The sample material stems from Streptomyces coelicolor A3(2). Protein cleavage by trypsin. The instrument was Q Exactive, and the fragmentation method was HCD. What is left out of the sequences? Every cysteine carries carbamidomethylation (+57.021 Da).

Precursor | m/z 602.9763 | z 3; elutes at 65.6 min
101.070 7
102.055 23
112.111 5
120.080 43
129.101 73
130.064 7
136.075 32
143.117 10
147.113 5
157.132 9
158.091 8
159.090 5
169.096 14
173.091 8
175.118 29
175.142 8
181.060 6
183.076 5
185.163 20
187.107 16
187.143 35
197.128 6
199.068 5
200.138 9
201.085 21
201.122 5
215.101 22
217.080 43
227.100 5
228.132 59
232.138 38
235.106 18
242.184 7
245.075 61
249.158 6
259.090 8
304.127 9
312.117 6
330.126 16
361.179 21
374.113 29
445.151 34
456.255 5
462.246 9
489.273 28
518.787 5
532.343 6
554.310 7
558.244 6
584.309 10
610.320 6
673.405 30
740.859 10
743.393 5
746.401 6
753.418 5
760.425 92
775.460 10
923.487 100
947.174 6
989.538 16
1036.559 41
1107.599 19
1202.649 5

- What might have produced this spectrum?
    GGIVDEEALYSALKEGR (prob. 0.99)

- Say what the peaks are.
  102.055 (Imm-E) | 136.075 (Imm-Y) | 158.091 (y1-NH3) | 173.091 (int(EA-CO)) | 175.118 (y1) | 183.076 (int(EA-H2O)) | 187.107 (int(VD-CO)) | 200.138 (a3) | 201.085 (int(EA)) | 215.101 (int(VD)) | 217.080 (int(DE-CO)) | 228.132 (b3) | 232.138 (y2) | 242.184 (int(LK)) | 245.075 (int(DE)) | 259.090 (int(EE)) | 312.117 (int(EEA-H2O)) | 330.126 (int(EEA)) | 361.179 (y3) | 374.113 (int(DEE)) | 445.151 (int(DEEA)) | 462.246 (y8^2+) | 489.273 (y4) | 518.787 (y9^2+) | 554.310 (y10^2+) | 610.320 (y11-NH3^2+) | 740.859 (y13^2+) | 743.393 (y7-NH3) | 760.425 (y7) | 923.487 (y8) | 1036.559 (y9) | 1107.599 (y10)

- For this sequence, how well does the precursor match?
  The m/z calculates to 602.9793, so the error is -4.9 ppm.